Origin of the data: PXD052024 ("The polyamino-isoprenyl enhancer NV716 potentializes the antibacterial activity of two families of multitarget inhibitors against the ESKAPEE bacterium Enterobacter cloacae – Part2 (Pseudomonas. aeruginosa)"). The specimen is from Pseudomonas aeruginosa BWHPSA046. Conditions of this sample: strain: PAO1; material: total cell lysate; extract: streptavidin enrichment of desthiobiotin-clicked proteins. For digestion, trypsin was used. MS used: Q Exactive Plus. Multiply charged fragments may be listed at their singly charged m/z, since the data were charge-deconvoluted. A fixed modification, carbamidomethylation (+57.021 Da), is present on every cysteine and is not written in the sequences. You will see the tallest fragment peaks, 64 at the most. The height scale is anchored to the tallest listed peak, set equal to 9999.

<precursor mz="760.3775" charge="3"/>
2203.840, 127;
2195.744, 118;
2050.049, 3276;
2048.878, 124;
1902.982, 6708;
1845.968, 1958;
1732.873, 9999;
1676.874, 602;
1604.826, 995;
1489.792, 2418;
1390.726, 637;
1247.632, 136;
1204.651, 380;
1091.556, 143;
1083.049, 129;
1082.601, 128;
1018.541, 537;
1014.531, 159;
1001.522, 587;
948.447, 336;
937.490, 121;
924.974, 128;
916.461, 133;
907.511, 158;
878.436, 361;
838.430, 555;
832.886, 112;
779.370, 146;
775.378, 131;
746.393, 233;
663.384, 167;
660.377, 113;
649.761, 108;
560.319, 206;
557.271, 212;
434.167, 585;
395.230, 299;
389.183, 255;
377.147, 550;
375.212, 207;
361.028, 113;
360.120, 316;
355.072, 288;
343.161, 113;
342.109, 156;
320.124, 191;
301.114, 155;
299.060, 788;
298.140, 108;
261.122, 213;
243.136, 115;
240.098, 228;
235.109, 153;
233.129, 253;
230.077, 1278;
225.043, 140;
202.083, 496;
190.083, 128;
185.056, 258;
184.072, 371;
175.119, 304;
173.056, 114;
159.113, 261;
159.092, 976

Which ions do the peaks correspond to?
175.119: y1 +R, 1018.541: y8, 1204.651: y10 +SV, 1390.726: y11 +W, 1489.792: y12 +V, 1604.826: y13 +D, 838.430: y14(2+) +A, 1732.873: y15 +G, 1845.968: y16 +I, 1902.982: y17 +G, 2050.049: y18 +F, 1083.049: y19(2+) +D, 230.077: b2 +ND, 377.147: b3 +F, 434.167: b4 +G, 1001.522: y8-17, 360.120: b3-17, 202.083: a2, 235.109: int. SF, 243.136: int. EL, 320.124: int. DFG, 343.161: int. GADV, 159.092: immonium W

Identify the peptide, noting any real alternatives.
NDFGIGADVWSVPSFNELRR - 99%

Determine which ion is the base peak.
The ion observed at m/z 1732.873 is y15. It represents the last 15 residues (GADVWSVPSFNELRR), charge 1+.